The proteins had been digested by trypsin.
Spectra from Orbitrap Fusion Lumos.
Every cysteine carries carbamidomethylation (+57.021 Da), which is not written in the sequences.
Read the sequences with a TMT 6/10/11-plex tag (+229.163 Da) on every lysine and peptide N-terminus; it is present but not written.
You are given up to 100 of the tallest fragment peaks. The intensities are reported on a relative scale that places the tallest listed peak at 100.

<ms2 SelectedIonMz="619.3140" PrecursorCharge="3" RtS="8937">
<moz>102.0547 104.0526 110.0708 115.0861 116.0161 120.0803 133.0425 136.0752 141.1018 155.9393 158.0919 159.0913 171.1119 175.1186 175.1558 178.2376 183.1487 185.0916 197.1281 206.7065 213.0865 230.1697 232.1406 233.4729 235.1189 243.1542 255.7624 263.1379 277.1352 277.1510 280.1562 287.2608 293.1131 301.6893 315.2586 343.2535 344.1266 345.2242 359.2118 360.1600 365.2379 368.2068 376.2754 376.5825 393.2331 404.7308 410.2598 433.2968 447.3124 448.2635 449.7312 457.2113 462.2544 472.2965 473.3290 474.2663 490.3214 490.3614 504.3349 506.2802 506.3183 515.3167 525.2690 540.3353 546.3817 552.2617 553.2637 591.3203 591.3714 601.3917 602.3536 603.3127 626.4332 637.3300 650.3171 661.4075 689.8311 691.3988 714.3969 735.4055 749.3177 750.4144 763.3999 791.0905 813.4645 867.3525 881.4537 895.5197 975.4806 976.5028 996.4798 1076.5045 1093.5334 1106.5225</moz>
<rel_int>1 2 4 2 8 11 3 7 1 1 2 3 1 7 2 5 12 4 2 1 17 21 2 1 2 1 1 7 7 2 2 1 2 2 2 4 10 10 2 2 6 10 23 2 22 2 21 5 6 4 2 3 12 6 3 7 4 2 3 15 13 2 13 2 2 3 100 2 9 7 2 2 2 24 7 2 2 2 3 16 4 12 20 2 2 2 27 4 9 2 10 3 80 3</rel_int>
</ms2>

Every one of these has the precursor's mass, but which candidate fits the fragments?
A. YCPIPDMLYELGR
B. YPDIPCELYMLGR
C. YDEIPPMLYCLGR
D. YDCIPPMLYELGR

A
Matched b and y ions by option: 15 for A, 6 for B, 4 for C and 10 for D.

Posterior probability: 99%
Interpreted peaks: [(175.1186, "y(1)"), (232.1406, "y(2)"), (345.2242, "y(3)"), (474.2663, "y(4)"), (637.3300, "y(5)"), (750.4144, "y(6)"), (881.4537, "y(7)"), (996.4798, "y(8)"), (1093.5334, "y(9)"), (393.2331, "b(1)"), (553.2637, "b(2)"), (650.3171, "b(3)"), (763.3999, "b(4)"), (975.4806, "b(6)"), (1106.5225, "b(7)"), (158.0919, "y(1)-NH3"), (1076.5045, "y(9)-NH3"), (365.2379, "a(1)"), (525.2690, "a(2)"), (735.4055, "a(4)"), (171.1119, "int. LG"), (185.0916, "int. PD-CO"), (213.0865, "int. PD"), (293.1131, "int. YE"), (344.1266, "int. PDM"), (360.1600, "int. DML"), (457.2113, "int. IPDM"), (749.3177, "int. PDMLYE"), (102.0547, "imm(E)"), (104.0526, "imm(M)"), (133.0425, "imm(C(cam))"), (136.0752, "imm(Y)"), (230.1697, "whole tag")]